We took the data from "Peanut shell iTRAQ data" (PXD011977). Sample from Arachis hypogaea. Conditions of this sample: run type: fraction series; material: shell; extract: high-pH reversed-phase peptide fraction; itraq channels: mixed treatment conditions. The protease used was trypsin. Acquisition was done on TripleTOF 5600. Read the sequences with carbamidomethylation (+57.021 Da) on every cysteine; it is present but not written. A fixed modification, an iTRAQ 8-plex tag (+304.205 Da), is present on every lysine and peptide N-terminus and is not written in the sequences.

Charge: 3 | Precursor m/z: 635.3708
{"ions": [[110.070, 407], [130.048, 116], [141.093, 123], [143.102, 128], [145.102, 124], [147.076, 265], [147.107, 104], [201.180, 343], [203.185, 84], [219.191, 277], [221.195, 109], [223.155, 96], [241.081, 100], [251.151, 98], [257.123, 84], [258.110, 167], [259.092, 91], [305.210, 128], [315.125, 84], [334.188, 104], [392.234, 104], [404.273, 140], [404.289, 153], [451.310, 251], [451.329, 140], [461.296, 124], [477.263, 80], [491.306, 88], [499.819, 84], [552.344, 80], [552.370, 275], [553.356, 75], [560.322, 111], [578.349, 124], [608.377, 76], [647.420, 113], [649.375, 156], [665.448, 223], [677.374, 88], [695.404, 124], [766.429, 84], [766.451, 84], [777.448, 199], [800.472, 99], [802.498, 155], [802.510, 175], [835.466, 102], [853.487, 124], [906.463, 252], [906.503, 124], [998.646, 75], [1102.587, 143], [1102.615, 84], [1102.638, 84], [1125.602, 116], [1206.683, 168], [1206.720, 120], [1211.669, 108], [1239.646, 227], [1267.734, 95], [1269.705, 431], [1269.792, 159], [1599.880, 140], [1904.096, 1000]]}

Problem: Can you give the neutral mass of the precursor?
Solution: M = (m/z − 1.00728) × 3 = 1903.091 Da.

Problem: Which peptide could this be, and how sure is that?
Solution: SVSAQEPVHLTK
Confidence: high

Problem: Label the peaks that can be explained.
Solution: 451.310 -> y1; 552.370 -> y2; 665.448 -> y3; 802.510 -> y4; 998.646 -> y6; 499.819 -> y6++; 491.306 -> b2; 578.349 -> b3; 649.375 -> b4; 777.448 -> b5; 1102.615 -> b8; 1239.646 -> b9; 1211.669 -> a9; 1904.096 -> p; 334.188 -> int PVH; 110.070 -> immonium H

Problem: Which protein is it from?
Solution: Signal peptidase complex subunit 2 (Ahy_B07g087867, A0A444YD49), residues 134 to 145.

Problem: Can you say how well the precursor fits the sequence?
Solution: With a calculated m/z of 635.3736, the error comes to -4.3 ppm.